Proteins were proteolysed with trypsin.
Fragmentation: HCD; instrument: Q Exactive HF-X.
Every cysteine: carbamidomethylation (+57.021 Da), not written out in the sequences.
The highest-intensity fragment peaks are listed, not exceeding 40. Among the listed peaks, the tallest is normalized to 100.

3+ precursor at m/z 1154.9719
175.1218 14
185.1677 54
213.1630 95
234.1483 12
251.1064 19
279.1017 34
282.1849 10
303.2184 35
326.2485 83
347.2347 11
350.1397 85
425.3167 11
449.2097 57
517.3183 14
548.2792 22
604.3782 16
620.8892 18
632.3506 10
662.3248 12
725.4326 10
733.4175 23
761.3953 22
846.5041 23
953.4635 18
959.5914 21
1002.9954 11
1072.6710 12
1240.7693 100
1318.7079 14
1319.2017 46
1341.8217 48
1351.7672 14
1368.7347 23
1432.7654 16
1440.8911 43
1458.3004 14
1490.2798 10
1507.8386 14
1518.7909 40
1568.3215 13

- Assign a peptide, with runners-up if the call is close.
  DYAVVNVETLNRFEDGTVVTPALLIETGVISK (confidence 0.99)

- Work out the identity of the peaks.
    234.1483 y(2)
  347.2347 y(3)
  604.3782 y(6)
  733.4175 y(7)
  846.5041 y(8)
  959.5914 y(9)
  1072.6710 y(10)
  1240.7693 y(12)
  620.8892 y(12)^2
  1341.8217 y(13)
  1440.8911 y(14)
  1351.7672 y(25)^2
  1458.3004 y(27)^2
  1507.8386 y(28)^2
  279.1017 b(2)
  350.1397 b(3)
  449.2097 b(4)
  548.2792 b(5)
  662.3248 b(6)
  761.3953 b(7)
  953.4635 b(17)-18^2
  1002.9954 b(18)-18^2
  251.1064 a(2)
  185.1677 int. VI-28
  213.1630 int. VI
  282.1849 int. PAL

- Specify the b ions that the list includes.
  b2, b3, b4, b5, b6 and b7.